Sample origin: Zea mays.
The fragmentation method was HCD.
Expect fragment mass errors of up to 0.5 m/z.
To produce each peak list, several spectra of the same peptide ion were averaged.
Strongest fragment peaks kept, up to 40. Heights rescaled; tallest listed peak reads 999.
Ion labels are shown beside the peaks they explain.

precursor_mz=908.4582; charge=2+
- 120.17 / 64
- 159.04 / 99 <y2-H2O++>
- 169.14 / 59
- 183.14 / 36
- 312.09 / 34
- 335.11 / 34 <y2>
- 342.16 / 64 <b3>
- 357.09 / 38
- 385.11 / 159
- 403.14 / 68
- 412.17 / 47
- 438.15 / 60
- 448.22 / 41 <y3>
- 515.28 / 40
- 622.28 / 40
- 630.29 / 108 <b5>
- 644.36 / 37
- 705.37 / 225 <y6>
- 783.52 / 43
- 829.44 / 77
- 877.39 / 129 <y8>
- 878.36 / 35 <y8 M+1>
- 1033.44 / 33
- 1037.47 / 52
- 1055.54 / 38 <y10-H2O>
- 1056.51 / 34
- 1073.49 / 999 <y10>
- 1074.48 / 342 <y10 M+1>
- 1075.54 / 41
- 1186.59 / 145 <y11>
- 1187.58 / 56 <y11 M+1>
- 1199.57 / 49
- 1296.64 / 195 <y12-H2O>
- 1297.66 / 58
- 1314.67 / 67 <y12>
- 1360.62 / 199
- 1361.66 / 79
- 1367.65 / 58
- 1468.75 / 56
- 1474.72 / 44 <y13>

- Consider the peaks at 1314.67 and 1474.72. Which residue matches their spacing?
  Subtraction gives 160.05, which matches the residue mass of cysteine (C) with carbamidomethylation (160.03).

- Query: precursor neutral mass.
  Result 1814.902 Da; calc: (m/z − 1.00728) × 2.

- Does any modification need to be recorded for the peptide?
  Yes, this peptide has carbamidomethylation on C4 and carbamidomethylation on C15.

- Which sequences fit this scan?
  VEIC[Carbamidomethyl]QLPVGDGVTLC[Carbamidomethyl]R
Confidence in the match: 99%
Other candidates: none close